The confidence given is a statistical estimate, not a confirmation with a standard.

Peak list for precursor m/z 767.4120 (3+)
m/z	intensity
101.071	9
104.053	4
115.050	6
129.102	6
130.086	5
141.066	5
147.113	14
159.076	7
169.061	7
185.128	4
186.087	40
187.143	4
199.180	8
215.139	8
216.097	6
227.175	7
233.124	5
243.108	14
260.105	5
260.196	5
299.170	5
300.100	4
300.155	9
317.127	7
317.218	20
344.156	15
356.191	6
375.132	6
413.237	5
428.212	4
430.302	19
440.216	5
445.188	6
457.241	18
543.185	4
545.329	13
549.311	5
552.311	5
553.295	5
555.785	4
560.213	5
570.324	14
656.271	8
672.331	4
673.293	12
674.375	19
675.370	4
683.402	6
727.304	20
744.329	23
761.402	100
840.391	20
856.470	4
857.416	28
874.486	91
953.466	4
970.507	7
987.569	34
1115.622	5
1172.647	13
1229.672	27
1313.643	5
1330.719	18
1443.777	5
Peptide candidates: {"ANMQDLAILTGGQLISEDLGLK": 0.99}
Modified residues: none | Chemical formula: C99H170N26O34S | Calculated monoisotopic mass: 2299.2093 Da | Precursor error: +2.1 ppm | Share of listed intensity explained: 91% | Bonds covered: 20 of 21 | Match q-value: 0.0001 | Precursor neutral mass: 2299.214 Da | Stretches of unproven order: A1-N2
What each peak is: 101.071 = imm(Q), 104.053 = imm(M), 115.050 = int. GG, 129.102 = y1-H2O, 130.086 = y1-NH3, 141.066 = int. TG-H2O, 147.113 = y1, 159.076 = int. TG, 169.061 = b2-NH3, 185.128 = int. LA, 186.087 = b2, 187.143 = int. LT-CO, 199.180 = int. IL-CO, 215.139 = int. LT, 216.097 = int. TGG, 227.175 = int. IL, 243.108 = int. GGQ, 260.105 = int. MQ, 260.196 = y2, 299.170 = int. GQL, 300.100 = b3-NH3, 300.155 = int. DLA, 317.127 = b3, 317.218 = y3, 344.156 = int. TGGQ, 356.191 = int. GGQL, 375.132 = int. MQD, 413.237 = int. DLAI, 428.212 = int. QDLA, 430.302 = y4, 445.188 = b4, 543.185 = b5-NH3, 545.329 = y5, 549.311 = y10-H2O 2+, 560.213 = b5, 656.271 = b6-NH3, 673.293 = b6, 674.375 = y6, 727.304 = b7-NH3, 744.329 = b7, 761.402 = y7, 840.391 = b8-NH3, 856.470 = y8-H2O, 857.416 = b8, 874.486 = y8, 953.466 = b9-NH3, 970.507 = b9, 987.569 = y9, 1115.622 = y10, 1172.647 = y11, 1229.672 = y12, 1313.643 = b13, 1330.719 = y13

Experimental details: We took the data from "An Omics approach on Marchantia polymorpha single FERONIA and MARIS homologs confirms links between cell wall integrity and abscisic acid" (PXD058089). Taxonomy: Marchantia polymorpha. Digestion protease: trypsin. Which instrument and fragmentation? Q Exactive Plus and HCD.